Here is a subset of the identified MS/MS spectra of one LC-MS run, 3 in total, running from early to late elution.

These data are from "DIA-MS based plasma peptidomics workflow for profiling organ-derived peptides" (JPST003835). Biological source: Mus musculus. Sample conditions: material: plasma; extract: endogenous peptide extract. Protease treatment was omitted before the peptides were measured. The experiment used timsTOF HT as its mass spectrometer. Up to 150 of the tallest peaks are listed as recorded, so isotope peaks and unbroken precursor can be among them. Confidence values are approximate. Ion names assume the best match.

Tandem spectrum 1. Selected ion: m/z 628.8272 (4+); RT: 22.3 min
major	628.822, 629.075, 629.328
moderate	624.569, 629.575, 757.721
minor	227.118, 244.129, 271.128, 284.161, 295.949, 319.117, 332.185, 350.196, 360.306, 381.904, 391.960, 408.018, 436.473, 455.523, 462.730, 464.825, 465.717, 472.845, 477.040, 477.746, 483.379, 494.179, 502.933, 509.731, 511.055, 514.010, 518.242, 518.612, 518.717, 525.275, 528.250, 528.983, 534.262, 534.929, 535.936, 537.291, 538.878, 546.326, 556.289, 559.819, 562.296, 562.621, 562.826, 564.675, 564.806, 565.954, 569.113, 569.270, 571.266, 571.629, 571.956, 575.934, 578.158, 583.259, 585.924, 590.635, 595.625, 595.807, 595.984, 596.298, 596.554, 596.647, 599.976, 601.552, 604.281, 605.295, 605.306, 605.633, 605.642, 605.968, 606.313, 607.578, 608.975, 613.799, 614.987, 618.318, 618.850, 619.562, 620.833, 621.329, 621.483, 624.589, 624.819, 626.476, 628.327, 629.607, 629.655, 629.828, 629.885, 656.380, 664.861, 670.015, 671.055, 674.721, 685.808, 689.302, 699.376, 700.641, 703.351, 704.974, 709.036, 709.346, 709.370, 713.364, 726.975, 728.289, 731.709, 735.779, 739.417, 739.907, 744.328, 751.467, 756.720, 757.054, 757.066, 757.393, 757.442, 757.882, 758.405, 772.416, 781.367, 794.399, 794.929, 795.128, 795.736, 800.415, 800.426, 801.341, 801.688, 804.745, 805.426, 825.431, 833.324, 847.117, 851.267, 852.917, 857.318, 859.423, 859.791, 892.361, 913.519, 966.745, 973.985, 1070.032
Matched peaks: 244.129: b2, 350.196: y6++, 509.731: b8-NH3++, 518.242: b8++, 571.629: b14+++, 605.306: b15+++, 605.642: b15+++ iso1, 624.569: p-NH3++++, 624.819: p-NH3++++ iso1, 628.822: p++++, 629.075: p++++ iso1, 629.328: p++++ iso2, 629.575: p++++ iso3, 670.015: y17+++, 699.376: y6, 703.351: b11++, 713.364: b18+++, 739.417: y13++, 757.054: y19+++, 757.393: y19+++ iso1, 794.399: b20+++, 794.929: y14-H2O++, 800.426: y7, 913.519: y8
Putative IDs:
* DKFNRNMEELKGHLTPRANEL, 90%
Formula: C107H174N34O34S; Theoretical neutral mass: 2511.2652 Da; Explained intensity: 48%; Bond coverage: 9 of 20; Source protein: Apolipoprotein A-IV (Apoa4, P06728); Location: 188-208

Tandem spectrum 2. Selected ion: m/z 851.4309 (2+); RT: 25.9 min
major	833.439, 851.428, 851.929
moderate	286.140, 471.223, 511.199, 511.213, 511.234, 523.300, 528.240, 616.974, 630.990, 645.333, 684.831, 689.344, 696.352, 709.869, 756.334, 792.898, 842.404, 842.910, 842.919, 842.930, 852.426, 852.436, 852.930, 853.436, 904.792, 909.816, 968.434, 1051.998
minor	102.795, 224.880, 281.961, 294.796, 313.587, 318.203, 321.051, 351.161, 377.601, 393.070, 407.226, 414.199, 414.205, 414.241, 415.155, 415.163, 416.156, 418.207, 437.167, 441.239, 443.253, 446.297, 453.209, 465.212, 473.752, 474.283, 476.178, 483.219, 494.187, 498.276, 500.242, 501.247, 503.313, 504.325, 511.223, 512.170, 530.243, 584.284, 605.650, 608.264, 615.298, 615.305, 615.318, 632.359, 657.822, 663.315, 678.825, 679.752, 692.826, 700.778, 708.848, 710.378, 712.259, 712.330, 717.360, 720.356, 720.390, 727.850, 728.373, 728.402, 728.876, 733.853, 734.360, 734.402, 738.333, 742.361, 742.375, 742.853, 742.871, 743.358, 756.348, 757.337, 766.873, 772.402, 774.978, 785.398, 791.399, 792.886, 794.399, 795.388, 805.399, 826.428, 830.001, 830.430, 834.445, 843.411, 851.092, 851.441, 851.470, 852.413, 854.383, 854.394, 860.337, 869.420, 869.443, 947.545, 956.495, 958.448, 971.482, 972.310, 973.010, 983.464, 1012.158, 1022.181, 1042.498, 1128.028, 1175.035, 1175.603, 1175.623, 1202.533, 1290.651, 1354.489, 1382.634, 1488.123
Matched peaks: 286.140: b3, 318.203: y3, 414.199: b4, 415.155: int. GDQN, 446.297: y4, 500.242: a5, 501.247: a5 iso1, 503.313: y5, 511.213: b5-NH3, 528.240: b5, 608.264: b6-NH3, 632.359: y6, 692.826: b13++, 733.853: b14-NH3++, 734.360: b14-NH3++ iso1, 738.333: b7-H2O, 742.361: b14++, 756.334: b7, 757.337: b7 iso1, 792.886: b15++, 833.439: y8, 834.445: y8 iso1, 842.919: p-NH3++, 851.428: p++, 851.929: p++ iso1, 852.426: p++ iso2, 852.436: p++ iso2, 852.930: p++ iso3, 869.420: b8, 983.464: b9
Putative IDs:
* IGDQNPMLNSEGKVTV, 99%
Formula: C71H120N20O26S; Theoretical neutral mass: 1700.8403 Da; Explained intensity: 33%; Bond coverage: 12 of 15; Source protein: Selenoprotein P (Selenop, P70274); Location: 36-51

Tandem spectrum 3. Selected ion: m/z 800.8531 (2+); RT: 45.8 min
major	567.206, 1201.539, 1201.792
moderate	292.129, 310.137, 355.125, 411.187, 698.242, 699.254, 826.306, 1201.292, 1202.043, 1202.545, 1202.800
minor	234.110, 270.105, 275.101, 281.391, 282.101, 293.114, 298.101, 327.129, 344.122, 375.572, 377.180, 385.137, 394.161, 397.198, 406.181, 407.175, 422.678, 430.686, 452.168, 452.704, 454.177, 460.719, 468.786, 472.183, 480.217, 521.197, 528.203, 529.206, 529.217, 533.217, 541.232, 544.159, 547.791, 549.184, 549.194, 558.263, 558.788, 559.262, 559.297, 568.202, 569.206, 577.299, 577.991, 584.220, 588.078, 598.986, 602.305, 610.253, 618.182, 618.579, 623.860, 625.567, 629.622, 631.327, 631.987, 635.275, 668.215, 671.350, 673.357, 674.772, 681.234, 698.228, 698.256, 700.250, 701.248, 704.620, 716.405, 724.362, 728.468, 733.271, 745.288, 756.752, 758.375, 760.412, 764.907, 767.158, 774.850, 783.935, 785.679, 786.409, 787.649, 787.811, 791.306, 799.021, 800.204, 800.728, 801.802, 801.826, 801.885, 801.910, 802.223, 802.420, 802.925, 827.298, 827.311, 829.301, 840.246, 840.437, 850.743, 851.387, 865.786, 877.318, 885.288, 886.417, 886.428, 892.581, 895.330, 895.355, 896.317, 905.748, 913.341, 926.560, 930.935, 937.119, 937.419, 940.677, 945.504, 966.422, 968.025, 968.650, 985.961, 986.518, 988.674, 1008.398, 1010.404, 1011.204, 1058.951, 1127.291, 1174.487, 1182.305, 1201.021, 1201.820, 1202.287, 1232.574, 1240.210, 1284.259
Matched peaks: 292.129: y2-H2O, 293.114: y2-NH3, 298.101: b3-NH3, 310.137: y2, 355.125: b4-NH3, 377.180: int. FTQ, 385.137: int. DGPD, 394.161: y3-NH3, 411.187: y3, 452.168: b5-NH3, 472.183: int. PDMQ, 541.232: y4-NH3, 558.263: y4, 567.206: b6-NH3, 584.220: b6, 671.350: y5, 698.242: b7-NH3, 758.375: y6, 826.306: b8-NH3, 827.311: b8-NH3 iso1, 886.428: y7, 913.341: b9-NH3
Putative IDs:
* QADGPDMQSLFTQY, 99%
Formula: C69H101N17O25S; Theoretical neutral mass: 1599.6875 Da; Explained intensity: 23%; Bond coverage: 7 of 13; Source protein: Apolipoprotein A-II (Apoa2, P09813); Location: 24-37